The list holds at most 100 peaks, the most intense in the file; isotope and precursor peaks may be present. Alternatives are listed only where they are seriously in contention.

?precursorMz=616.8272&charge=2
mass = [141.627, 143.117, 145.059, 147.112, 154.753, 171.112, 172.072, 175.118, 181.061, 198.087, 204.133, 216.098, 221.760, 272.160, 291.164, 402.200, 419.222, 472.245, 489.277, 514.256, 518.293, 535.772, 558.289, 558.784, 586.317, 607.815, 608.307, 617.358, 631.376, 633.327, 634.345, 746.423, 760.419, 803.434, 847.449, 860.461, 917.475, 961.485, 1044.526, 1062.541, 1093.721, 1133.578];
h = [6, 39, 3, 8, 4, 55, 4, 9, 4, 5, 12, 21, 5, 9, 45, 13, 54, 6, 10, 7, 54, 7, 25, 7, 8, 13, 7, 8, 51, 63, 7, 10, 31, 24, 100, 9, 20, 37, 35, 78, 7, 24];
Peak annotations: 147.112 [y1]; 204.133 [y2]; 291.164 [y3]; 419.222 [y4]; 518.293 [y5]; 631.376 [y6]; 760.419 [y7]; 847.449 [y8]; 961.485 [y9]; 1062.541 [y10]; 1133.578 [y11]; 171.112 [b2]; 272.160 [b3]; 402.200 [y4-NH3]; 472.245 [y9-H2O++]; 1044.526 [y10-H2O]; 558.289 [y11-H2O++]; 558.784 [y11-NH3++]; 143.117 [a2]; 607.815 [parent-H2O++]; 608.307 [parent-NH3++]; 145.059 [int. SG]; 198.087 [int. TN-H2O]; 216.098 [int. TN]
Plausible peptides:
1. VATNSELVQSGK (0.99)
Chemical formula: C51H89N15O20
Calculated mass: 1231.6408 Da
Matched intensity: 78%
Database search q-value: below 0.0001
Specificity: one end was not made by the enzyme
Residues the ladder does not order: none

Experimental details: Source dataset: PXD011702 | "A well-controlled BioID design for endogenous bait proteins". Sample from Homo sapiens. Recorded for this sample: strain: HCT116; material: cells; treatment: doxorubicin and biotin; dose: doxorubicin 1 µM; biotin 50 µM; time: 24 h; medium: McCoy's 5A with dialyzed FBS; extract: streptavidin enrichment of biotinylated proteins. Proteolytic enzyme: trypsin. Instrument = Q Exactive. Peaks come from MaxQuant's processed lists, in which most multiply charged fragments are given as 1+.